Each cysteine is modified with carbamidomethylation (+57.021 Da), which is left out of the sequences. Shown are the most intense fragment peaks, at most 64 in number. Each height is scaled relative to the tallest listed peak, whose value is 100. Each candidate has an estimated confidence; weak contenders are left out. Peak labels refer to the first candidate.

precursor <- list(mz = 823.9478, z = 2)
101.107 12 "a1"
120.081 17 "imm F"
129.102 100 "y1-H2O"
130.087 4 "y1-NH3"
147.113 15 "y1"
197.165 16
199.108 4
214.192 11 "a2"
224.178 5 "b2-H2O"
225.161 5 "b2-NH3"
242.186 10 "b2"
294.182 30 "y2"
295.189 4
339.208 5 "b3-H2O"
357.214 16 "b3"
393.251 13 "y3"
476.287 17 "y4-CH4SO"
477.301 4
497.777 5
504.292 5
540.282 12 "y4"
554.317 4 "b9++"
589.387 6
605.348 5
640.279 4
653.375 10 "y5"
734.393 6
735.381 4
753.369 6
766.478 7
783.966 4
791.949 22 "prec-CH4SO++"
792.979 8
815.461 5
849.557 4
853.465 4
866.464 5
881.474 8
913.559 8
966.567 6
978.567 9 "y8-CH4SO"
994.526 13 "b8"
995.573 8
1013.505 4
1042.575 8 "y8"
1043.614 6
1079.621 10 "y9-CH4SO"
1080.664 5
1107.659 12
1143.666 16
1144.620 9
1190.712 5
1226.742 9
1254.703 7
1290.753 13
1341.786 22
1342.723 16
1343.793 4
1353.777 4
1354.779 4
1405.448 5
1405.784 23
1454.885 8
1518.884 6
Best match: KIDFTEFLLM(+15.99)VFK (near certain)
Modifications: oxidation on M10
Calculated monoisotopic mass: 1645.8790 Da
Precursor error: +1.3 ppm
Backbone bonds with an ion: 8 of 12
Protein: Filaggrin (FLG, P20930)
Location: 68-80
Taxon: Homo sapiens
Order taken from the database: K1-I2, F4-T5, E6-L8

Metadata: Species sampled: Homo sapiens. The protease used was trypsin. The technique used to fragment the peptides was HCD.